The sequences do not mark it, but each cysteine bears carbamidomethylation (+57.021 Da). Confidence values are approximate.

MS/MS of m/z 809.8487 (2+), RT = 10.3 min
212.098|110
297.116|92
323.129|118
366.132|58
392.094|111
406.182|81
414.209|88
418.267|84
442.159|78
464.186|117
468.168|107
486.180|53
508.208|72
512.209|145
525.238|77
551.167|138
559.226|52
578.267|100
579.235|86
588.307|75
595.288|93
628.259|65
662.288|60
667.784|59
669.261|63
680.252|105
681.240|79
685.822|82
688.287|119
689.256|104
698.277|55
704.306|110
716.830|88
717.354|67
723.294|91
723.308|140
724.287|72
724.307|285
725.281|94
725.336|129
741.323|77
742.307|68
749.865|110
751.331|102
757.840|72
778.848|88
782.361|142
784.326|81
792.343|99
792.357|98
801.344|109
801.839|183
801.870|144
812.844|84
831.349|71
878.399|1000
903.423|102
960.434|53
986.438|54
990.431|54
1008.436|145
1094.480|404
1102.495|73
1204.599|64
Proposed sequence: [Delta:H(2)C(2)]-QGQGQSEPGEYEQR
Confidence in the match: long shot, 25%
Precursor neutral mass: 1617.683 Da
Ions assigned:
m/z 323.13: b3-NH3
m/z 414.21: y3-H2O
m/z 508.21: b5-NH3
m/z 525.24: b5
m/z 578.27: y4-NH3
m/z 595.29: y4
m/z 704.31: y12^2
m/z 723.31: b7-H2O
m/z 724.29: b7-NH3
m/z 724.31: y13-NH3^2
m/z 741.32: b7
m/z 801.34: precursor-NH3^2
m/z 801.84: precursor-NH3^2 isotope
m/z 878.40: y7
m/z 990.43: y8-NH3
m/z 1094.48: y9

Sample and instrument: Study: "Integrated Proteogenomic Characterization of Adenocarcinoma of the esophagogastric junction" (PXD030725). Species of origin: Homo sapiens. The digest was prepared with trypsin. MS instrument: autoflex.